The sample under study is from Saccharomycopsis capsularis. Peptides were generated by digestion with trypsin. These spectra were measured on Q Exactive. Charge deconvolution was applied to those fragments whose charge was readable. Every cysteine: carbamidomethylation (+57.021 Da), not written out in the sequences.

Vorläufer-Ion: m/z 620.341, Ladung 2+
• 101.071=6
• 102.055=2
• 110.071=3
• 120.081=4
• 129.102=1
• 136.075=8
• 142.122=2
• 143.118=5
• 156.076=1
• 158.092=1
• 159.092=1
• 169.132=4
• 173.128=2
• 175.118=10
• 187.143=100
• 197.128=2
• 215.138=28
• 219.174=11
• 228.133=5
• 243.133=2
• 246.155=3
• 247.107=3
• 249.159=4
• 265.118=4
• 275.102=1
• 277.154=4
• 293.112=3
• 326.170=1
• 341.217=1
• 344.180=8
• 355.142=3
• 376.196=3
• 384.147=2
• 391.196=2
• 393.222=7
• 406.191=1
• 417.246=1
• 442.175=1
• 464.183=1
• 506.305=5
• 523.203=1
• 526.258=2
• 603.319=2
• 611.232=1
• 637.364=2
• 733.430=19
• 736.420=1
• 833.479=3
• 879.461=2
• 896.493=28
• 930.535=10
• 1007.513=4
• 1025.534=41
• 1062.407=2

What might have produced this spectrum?
TLEYLNIFAR [99%]

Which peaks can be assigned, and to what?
[(102.055, "Imm-E"), (120.081, "Imm-F"), (136.075, "Imm-Y"), (158.092, "y1-NH3"), (175.118, "y1"), (187.143, "a2"), (197.128, "b2-H2O"), (215.138, "b2"), (228.133, "int. LN"), (243.133, "int. LE"), (246.155, "y2"), (249.159, "int. YL-CO"), (265.118, "int. EY-CO"), (275.102, "int. EY-H2O"), (277.154, "int. YL"), (293.112, "int. EY"), (326.170, "b3-H2O"), (341.217, "int. LNI"), (344.180, "b3"), (376.196, "y3-NH3"), (391.196, "int. YLN"), (393.222, "y3"), (506.305, "y4"), (603.319, "y5-NH3"), (733.430, "y6"), (879.461, "y7-NH3"), (896.493, "y7"), (1025.534, "y8")]

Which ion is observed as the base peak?
The annotation at m/z 187.143 is a2, which stands for the first 2 residues (TL), charge 1+, minus CO.

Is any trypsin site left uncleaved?
None were missed.

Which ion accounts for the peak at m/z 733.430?
That peak, m/z 733.430, is y6: the last 6 residues (LNIFAR), charge 1+.